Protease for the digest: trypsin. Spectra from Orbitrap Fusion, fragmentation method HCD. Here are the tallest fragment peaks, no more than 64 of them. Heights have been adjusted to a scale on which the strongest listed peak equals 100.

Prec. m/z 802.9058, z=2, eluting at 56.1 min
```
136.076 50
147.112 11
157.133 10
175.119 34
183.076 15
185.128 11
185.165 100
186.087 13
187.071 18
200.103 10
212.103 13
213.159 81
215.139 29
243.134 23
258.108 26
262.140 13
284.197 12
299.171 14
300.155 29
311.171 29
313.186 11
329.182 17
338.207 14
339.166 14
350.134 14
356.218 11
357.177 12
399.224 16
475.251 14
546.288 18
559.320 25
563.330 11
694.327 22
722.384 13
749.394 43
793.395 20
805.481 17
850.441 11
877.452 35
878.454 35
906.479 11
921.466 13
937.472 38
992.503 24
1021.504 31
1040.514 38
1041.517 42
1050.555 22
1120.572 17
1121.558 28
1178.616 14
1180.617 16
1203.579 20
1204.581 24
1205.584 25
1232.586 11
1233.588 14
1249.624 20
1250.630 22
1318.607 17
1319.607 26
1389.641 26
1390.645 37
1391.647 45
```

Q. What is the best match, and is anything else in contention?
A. DALGQVDIVANYNGR (confidence 99%)

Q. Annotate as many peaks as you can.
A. 175.119 y1 | 694.327 y6 | 793.395 y7 | 906.479 y8 | 1021.504 y9 | 1120.572 y10 | 187.071 b2 | 300.155 b3 | 357.177 b4 | 339.166 b4-H2O | 329.182 a4 | 136.076 imm Y

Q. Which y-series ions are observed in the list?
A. y1, y6, y7, y8, y9 and y10.

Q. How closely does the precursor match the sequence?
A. The expected m/z is 802.9050, making the error +1.0 ppm.

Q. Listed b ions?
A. b2, b3 and b4.

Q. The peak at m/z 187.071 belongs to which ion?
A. It is b2 at m/z 187.071: the first 2 residues (DA), charge 1+.